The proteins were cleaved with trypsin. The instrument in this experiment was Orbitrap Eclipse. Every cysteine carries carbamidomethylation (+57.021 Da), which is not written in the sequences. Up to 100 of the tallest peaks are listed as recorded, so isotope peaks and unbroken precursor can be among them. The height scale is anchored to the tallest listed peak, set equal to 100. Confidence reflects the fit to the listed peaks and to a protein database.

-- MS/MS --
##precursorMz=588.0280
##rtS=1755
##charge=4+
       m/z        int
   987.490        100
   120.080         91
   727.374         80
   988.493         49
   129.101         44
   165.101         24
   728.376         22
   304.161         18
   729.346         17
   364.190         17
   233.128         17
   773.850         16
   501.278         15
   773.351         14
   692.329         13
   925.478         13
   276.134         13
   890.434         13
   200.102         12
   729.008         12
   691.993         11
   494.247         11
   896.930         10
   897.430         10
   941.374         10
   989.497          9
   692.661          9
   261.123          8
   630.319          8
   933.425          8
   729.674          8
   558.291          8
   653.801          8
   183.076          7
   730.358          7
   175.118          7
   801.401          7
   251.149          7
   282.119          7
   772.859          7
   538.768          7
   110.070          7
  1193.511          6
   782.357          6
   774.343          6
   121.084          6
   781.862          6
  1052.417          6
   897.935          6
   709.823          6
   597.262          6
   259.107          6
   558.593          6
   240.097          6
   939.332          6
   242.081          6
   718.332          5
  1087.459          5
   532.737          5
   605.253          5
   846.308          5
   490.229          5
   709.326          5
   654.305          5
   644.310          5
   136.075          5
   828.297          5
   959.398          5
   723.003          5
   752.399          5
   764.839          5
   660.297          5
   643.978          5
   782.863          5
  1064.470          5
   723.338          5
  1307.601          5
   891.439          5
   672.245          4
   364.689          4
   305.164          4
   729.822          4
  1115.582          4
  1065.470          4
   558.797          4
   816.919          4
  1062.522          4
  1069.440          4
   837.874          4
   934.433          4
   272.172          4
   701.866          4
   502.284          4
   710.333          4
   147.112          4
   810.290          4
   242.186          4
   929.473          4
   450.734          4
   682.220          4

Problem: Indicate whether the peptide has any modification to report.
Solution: No, there is none to report.

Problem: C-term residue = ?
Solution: R, that is, arginine.

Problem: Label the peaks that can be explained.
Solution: y1+ at 175.118, y2+ at 272.172, y4+ at 501.278, y5+ at 630.319, y6+ at 727.374, y6++ at 364.190, y7+ at 890.434, y8+ at 987.490, y8++ at 494.247, y9+ at 1115.582, y9++ at 558.291, y12++ at 701.866, y13++ at 752.399, y14++ at 816.919, y15++ at 896.930, y16+++ at 643.978, y18+++ at 691.993, b2+ at 276.134, b7+ at 846.308, b2-NH3+ at 259.107, b7-H2O+ at 828.297, internal-PY-CO at 233.128, internal-LK at 242.186, internal-PY at 261.123, internal-SGH at 282.119, imm(H) at 110.070, imm(F) at 120.080, imm(Y) at 136.075, imm(F) M+1 at 121.084, y6++ M+1 at 364.689, y4+ M+1 at 502.284, y9++ M+1 at 558.797, y16+++ M+1 at 644.310, y18+++ M+1 at 692.329, y18+++ M+2 at 692.661, y6+ M+1 at 728.376, y7+ M+1 at 891.439, y15++ M+1 at 897.430, y15++ M+2 at 897.935, y8+ M+1 at 988.493, y8+ M+2 at 989.497

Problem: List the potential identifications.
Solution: FQSGHCETSSLKPYPETQPR
Confidence in the match: 0.99
Competing matches: nothing close

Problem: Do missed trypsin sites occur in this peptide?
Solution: None were missed.